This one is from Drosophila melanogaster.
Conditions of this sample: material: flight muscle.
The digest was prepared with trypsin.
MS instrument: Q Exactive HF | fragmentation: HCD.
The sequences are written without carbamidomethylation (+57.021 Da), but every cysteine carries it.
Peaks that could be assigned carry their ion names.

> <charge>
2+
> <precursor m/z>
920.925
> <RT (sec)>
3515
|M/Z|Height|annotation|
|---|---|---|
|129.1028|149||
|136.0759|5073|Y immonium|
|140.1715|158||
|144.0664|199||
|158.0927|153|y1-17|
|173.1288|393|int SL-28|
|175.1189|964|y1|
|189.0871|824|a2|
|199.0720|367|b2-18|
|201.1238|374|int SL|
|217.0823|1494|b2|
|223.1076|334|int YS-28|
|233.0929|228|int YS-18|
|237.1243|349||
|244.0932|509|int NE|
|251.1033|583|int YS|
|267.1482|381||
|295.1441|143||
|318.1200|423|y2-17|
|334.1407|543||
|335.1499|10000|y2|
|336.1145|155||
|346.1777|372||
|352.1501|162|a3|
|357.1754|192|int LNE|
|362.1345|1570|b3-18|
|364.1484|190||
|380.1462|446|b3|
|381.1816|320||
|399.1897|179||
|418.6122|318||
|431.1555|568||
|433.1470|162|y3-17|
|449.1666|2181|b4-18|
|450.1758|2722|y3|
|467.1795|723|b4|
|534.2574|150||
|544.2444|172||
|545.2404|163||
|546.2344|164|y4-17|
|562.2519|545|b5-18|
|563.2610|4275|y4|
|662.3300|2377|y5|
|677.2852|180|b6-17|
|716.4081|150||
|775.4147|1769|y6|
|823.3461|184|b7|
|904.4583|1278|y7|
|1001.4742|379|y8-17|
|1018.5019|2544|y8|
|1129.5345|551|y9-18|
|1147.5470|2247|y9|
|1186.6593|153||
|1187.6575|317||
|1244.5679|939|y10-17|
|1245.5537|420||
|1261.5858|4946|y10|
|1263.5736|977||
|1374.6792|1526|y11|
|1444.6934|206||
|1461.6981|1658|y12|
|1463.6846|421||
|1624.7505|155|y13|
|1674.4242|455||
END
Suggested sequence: DTYSLNENELVLDCR (very high)
Modified residues: only the fixed ones
Matched intensity: 88%
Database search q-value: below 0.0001
From protein: Stretchin-Mlck, isoform U (Strn-Mlck, A0A0B4KG35)
Position in protein: 5893-5907
Stretches of unproven order: D1-T2